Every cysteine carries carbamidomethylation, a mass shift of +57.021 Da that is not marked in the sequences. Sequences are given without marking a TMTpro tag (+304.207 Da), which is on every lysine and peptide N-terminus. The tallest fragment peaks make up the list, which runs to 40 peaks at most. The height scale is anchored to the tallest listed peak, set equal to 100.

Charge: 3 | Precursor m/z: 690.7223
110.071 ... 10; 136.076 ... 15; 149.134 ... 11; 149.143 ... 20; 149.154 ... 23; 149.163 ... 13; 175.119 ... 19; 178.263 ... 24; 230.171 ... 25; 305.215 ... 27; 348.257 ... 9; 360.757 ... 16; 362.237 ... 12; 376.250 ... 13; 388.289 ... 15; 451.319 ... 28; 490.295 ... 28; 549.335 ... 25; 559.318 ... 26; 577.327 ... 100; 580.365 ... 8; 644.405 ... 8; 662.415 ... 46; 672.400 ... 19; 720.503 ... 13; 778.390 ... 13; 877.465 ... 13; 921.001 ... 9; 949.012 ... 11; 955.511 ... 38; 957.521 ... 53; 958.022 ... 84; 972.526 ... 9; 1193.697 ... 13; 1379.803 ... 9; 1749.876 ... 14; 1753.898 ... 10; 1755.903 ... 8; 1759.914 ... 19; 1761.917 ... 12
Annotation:
- 175.119: y1+
- 305.215: tag ion
- 348.257: a1+
- 360.757: y3++
- 376.250: b1+
- 720.503: y3+
- 778.390: b5+
- 877.465: b6+
- 1193.697: y7+
- 1379.803: y9+
Candidate sequences:
1) AGEESVMNLDKLR, 0.80
Measured neutral mass: 2069.145 Da

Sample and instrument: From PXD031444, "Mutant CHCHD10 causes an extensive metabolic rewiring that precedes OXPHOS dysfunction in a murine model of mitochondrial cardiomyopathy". Sample: Mus musculus. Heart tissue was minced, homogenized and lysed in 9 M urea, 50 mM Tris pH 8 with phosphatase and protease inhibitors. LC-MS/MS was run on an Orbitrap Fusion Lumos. The sample: material: heart. Digestion enzyme: trypsin. Tandem mass spectra were obtained on Orbitrap Fusion Lumos by means of HCD fragmentation.